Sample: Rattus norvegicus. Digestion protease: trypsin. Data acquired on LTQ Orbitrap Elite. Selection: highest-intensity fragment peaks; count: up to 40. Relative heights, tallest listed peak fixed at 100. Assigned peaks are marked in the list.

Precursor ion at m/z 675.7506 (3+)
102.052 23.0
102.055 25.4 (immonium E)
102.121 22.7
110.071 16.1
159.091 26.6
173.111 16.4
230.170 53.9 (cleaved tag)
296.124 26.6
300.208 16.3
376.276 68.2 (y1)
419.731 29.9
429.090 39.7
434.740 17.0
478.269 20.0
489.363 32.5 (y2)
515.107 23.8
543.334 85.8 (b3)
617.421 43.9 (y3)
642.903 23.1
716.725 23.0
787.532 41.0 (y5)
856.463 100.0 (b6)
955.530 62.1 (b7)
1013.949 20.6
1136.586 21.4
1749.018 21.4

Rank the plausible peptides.
* [+229.1629]-EAIPSEVVLAGIQLK[+229.1629] [firm, 99%]

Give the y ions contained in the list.
y1, y2, y3 and y5.

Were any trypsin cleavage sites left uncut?
There are none.

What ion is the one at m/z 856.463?
The signal at m/z 856.463 corresponds to b6, namely the first 6 residues (EAIPSE), charge 1+.